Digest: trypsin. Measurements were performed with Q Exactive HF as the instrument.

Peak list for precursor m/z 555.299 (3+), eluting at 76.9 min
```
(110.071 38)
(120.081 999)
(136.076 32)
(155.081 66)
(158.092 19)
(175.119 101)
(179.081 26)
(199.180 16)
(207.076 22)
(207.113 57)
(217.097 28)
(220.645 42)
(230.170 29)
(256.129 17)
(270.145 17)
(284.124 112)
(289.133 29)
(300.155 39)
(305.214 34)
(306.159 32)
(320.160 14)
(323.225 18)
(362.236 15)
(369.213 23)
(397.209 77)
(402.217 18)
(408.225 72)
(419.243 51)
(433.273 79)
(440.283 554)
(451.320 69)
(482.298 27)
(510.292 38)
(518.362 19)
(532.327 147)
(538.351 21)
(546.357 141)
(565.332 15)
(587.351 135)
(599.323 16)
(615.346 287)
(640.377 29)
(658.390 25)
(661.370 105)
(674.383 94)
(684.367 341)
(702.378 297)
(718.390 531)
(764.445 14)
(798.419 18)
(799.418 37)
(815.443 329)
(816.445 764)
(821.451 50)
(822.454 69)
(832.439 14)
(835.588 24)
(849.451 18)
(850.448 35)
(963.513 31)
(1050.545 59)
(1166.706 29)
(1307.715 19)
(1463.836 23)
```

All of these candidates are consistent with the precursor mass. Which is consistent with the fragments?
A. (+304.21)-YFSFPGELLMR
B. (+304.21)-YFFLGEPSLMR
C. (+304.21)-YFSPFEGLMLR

Choice A ((+304.21)-YFSFPGELLMR). Matched b and y ions by option: 11 for A, 4 for B and 7 for C.

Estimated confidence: almost certain
Fragment annotation: 175.119 -> y1; 306.159 -> y2; 419.243 -> y3; 532.327 -> y4; 661.370 -> y5; 718.390 -> y6; 815.443 -> y7; 408.225 -> y7++; 615.346 -> b2; 702.378 -> b3; 849.451 -> b4; 158.092 -> y1-NH3; 289.133 -> y2-NH3; 402.217 -> y3-NH3; 798.419 -> y7-NH3; 684.367 -> b3-H2O; 440.283 -> a1; 587.351 -> a2; 674.383 -> a3; 821.451 -> a4; 832.439 -> p++; 155.081 -> internal PG; 284.124 -> internal PGE; 300.155 -> internal GEL; 397.209 -> internal PGEL; 510.292 -> internal PGELL; 120.081 -> imm(F); 136.076 -> imm(Y); 305.214 -> cleaved tag